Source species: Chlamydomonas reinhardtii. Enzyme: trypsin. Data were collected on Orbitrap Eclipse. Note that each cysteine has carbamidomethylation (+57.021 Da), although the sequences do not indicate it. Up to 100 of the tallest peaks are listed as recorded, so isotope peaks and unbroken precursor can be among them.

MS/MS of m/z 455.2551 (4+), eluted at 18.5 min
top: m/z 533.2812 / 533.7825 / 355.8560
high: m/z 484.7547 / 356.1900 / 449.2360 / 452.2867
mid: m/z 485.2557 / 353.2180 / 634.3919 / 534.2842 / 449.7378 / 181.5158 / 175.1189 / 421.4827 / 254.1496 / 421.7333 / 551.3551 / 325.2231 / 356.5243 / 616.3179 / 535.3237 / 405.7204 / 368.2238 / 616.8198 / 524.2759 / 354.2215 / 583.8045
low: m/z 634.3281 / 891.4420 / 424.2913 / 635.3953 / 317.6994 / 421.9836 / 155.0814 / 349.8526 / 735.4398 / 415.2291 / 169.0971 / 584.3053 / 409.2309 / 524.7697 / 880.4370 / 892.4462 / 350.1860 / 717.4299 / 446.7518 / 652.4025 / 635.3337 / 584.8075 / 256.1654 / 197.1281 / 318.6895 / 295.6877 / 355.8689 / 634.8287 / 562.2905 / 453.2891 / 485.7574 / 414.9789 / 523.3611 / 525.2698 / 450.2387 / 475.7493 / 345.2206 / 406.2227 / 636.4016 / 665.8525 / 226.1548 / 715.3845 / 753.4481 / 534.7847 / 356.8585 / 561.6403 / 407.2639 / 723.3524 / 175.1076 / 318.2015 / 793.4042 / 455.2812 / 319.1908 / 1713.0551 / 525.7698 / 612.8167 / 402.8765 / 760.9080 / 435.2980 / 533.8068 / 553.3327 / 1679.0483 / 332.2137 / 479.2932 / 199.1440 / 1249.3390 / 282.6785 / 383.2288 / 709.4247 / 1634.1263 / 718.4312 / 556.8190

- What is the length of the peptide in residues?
  Number of residues: 18.

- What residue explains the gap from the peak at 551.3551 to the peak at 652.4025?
  Gap: 101.0474 | Match: threonine (T) | Residue mass: 101.0477

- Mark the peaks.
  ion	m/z
internal PG	155.0814
internal PA	169.0971
y1+	175.1189
b2+	197.1281
internal VV	199.1440
a3+	226.1548
b3+	254.1496
internal GVV	256.1654
a4+	325.2231
b4+	353.2180
b4+ M+1	354.2215
y10+++	355.8560
y10+++ M+1	356.1900
y10+++ M+2	356.5243
y10+++ M+3	356.8585
y7++	405.7204
y16++++	406.2227
y3+	409.2309
a5+	424.2913
y8++	449.2360
y8++ M+1	449.7378
y8++ M+2	450.2387
b5+	452.2867
b5+ M+1	453.2891
y9-H2O++	475.7493
y9++	484.7547
y9++ M+1	485.2557
y9++ M+2	485.7574
a6+	523.3611
y10-H2O++	524.2759
y10-NH3++	524.7697
y10-NH3++ M+1	525.2698
y10-NH3++ M+2	525.7698
y10++	533.2812
y10++ M+1	533.7825
y10++ M+2	534.2842
y10++ M+3	534.7847
b6+	551.3551
internal PGVVVT	553.3327
y11++	583.8045
y11++ M+1	584.3053
y11++ M+2	584.8075
y12++	634.3281
b7-H2O+	634.3919
y12++ M+1	634.8287
y12++ M+2	635.3337
b7-H2O+ M+1	635.3953
b7-H2O+ M+2	636.4016
b7+	652.4025
b8-H2O+	735.4398
b8+	753.4481
y7-NH3+	793.4042
y8-NH3+	880.4370

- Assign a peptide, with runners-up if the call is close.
  VPGVVVTTPASGTSRPHR
Probability correct: 98%
Other candidates: none in contention